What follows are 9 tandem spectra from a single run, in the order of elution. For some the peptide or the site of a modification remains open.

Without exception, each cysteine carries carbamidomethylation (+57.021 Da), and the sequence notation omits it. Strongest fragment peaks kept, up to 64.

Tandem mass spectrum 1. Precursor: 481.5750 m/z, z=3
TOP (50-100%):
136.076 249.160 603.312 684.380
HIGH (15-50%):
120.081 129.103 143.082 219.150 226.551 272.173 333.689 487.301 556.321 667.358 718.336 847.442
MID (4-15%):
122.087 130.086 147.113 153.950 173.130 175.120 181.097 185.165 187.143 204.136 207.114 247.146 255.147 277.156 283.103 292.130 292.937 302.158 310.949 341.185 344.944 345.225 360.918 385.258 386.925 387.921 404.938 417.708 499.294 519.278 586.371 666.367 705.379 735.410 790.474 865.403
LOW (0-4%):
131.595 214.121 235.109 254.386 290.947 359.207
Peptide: AAAYEM[Oxidation]GFVPSRK, probability 0.90
Interpreted peaks:
  120.081 Imm-F
  129.103 y1-H2O
  130.086 y1-NH3
  136.076 Imm-Y
  143.082 b2
  147.113 y1
  214.121 b3
  487.301 y4
  586.371 y5
  790.474 y7

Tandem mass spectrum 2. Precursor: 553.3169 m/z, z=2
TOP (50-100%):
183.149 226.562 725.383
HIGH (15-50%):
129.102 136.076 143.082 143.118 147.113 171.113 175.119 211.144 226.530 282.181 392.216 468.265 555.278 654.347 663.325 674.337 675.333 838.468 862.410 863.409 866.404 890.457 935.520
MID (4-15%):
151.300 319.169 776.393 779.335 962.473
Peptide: VAPIAVYTSGK, probability 0.99
Interpreted peaks:
  129.102 y1-H2O
  136.076 Imm-Y
  143.118 a2
  147.113 y1
  171.113 b2
  183.149 int(PI-CO)
  211.144 int(PI)
  282.181 int(API)
  392.216 y4
  468.265 y9 2+
  555.278 y5
  654.347 y6
  725.383 y7
  838.468 y8
  935.520 y9

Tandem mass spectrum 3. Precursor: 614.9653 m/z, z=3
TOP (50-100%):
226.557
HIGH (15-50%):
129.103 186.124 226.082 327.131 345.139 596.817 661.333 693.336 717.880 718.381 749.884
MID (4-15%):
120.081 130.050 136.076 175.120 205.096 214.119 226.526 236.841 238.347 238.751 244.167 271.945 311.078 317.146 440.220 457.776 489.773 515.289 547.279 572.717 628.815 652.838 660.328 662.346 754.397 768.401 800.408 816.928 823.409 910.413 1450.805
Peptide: [Acetyl]-SNTLEYDAKGM[Oxidation]PFRR, probability 0.99
Interpreted peaks:
  120.081 Imm-F
  130.050 b1
  136.076 Imm-Y
  175.120 y1
  226.082 b2-H2O
  317.146 a3
  327.131 b3-H2O
  345.139 b3
  440.220 b4-H2O
  489.773 y8 2+
  547.279 y9 2+
  596.817 y10-CH4SO 2+
  628.815 y10 2+
  661.333 y11-CH4SO 2+
  693.336 y11 2+
  717.880 y12-CH4SO 2+
  718.381 y12-CH4SO 2+ isotope
  749.884 y12 2+
  768.401 y13-CH4SO 2+
  800.408 y13 2+

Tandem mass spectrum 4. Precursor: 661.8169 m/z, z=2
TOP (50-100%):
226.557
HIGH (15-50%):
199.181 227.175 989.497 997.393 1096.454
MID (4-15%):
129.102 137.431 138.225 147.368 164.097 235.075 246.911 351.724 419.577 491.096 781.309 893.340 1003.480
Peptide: ILVTDSDTDMGR, probability 0.90
Interpreted peaks:
  199.181 a2
  227.175 b2
  781.309 y7
  997.393 y9
  1096.454 y10

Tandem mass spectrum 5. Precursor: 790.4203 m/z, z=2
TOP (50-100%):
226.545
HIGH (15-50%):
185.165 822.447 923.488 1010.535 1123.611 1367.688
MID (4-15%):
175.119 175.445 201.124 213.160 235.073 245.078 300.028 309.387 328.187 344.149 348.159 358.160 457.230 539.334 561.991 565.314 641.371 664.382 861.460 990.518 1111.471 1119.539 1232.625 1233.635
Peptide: IVDELSTGTVYLNR, probability 0.99
Interpreted peaks:
  175.119 y1
  185.165 a2
  201.124 int(LS)
  213.160 b2
  245.078 int(DE)
  328.187 b3
  344.149 int(VDE)
  358.160 int(DEL)
  457.230 b4
  565.314 y4
  664.382 y5
  822.447 y7
  923.488 y8
  1010.535 y9
  1123.611 y10
  1367.688 y12
Probably mixed in: M[Oxidation]SLIEEGYPQQIR [z=2] - b2 235.073, b3 348.159, y5 641.371, y7 861.460, y9 1119.539, y10 1232.625

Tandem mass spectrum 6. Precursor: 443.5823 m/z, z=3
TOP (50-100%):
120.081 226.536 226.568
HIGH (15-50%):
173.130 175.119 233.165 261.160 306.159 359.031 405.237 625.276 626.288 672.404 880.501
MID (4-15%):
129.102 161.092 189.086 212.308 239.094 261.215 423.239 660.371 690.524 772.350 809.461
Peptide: TSLFAHGIDVLR, probability 0.90
Interpreted peaks:
  120.081 Imm-F
  161.092 a2
  175.119 y1
  189.086 b2
  405.237 y7 2+
  672.404 y6
  809.461 y7
  880.501 y8

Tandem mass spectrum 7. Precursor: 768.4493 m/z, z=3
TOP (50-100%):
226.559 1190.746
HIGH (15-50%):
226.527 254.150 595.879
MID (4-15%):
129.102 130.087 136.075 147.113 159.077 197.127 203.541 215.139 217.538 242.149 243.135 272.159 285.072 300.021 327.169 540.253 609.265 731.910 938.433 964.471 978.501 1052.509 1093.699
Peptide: GTLVSVGNASGAVPPVAPLKLVEK, probability 0.60; else anything else, probability 0.40
Interpreted peaks:
  129.102 y1-H2O
  130.087 y1-NH3
  147.113 y1
  159.077 b2
  254.150 b3-H2O
  272.159 b3
  595.879 y11 2+
  1093.699 y10
  1190.746 y11

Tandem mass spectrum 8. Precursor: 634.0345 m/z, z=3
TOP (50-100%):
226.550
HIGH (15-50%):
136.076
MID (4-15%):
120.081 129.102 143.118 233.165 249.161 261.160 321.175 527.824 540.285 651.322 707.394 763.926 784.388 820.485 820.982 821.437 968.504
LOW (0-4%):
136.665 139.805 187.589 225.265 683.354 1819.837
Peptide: IFLITRPPDLGGVSLSSK, probability 0.60; else anything else, probability 0.40
Interpreted peaks:
  120.081 Imm-F
  129.102 y1-H2O
  233.165 a2
  261.160 b2
  321.175 y3
  707.394 y14 2+
  763.926 y15 2+
  820.485 y16 2+
  820.982 y16 2+ isotope

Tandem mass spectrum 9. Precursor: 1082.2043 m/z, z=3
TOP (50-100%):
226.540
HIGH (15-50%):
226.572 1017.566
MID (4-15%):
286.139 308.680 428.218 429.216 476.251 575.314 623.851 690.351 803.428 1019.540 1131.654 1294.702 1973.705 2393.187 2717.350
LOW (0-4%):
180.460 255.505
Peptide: AAVDAVQEYFQTNKDAEAYITILDVSGNAK, probability 0.60; else anything else, probability 0.40
Interpreted peaks:
  428.218 b5
  429.216 int(NKDA)
  476.251 y5
  575.314 y6
  690.351 y7
  803.428 y8
  1017.566 y10

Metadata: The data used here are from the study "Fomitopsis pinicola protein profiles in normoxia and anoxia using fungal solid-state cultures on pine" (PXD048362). In terms of species, the sample is from Fomitopsis pinicola. The peptides result from digestion with trypsin. What were the spectra measured on? Orbitrap Exploris 480.